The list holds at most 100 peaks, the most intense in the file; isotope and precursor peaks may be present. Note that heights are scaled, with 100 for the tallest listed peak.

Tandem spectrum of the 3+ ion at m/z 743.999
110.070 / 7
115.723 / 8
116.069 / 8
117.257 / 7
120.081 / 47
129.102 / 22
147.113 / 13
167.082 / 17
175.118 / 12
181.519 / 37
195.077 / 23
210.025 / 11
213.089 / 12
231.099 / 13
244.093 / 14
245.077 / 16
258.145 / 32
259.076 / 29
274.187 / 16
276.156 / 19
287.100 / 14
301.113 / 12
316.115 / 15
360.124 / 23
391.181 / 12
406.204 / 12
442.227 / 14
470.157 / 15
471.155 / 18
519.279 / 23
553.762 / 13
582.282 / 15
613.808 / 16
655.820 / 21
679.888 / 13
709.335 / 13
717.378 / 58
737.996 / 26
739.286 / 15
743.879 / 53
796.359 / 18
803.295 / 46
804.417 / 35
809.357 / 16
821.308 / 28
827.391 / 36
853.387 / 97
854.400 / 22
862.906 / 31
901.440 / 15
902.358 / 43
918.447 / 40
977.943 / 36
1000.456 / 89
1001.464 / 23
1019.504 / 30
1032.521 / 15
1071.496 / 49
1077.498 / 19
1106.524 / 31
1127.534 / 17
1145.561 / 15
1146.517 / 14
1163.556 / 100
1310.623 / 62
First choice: QM(ox)TEAEDVFGSTNSPTKDEK
Confidence in the match: confident
Modified residues: oxidation on M2
Calculated mass: 2228.9743 Da
Bonds covered: 15 of 19
Order not fixed by the main ion series: Q1-M2, T3-E4, E6-D7, P15-T16
Matched peaks:
m/z 1163.56: y11
m/z 1310.62: y12
m/z 717.38: y6
m/z 120.08: F immonium
m/z 803.30: b7-H2O
m/z 902.36: b8-H2O
m/z 918.45: y8
m/z 827.39: y15^2
m/z 977.94: y18^2
m/z 804.42: y7
m/z 258.15: y2-H2O
m/z 1106.52: y10
m/z 862.91: y16^2
m/z 1019.50: y9
m/z 259.08: b2-NH3
m/z 821.31: b7
m/z 738.00: precursor-H2O^3
m/z 360.12: b3-NH3
m/z 519.28: y4
m/z 129.10: y1-H2O
m/z 655.82: y12^2
m/z 276.16: y2
m/z 245.08: int. ED
m/z 901.44: y8-NH3
m/z 1145.56: y11-H2O
m/z 582.28: y11^2
m/z 316.12: int. AED
m/z 1146.52: y11-NH3
m/z 553.76: y10^2
m/z 147.11: y1
m/z 231.10: int. TE
m/z 213.09: int. TE-H2O
m/z 391.18: y3

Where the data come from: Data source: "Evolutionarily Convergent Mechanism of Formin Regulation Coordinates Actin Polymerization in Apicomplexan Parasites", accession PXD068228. Species sampled: Toxoplasma gondii ME49. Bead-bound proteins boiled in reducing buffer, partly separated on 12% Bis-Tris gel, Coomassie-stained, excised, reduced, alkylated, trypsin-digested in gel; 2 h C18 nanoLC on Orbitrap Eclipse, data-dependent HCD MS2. The sample: strain: ME49; extract: in-gel tryptic digest. Proteins were proteolysed with trypsin. Instrument | Orbitrap Eclipse.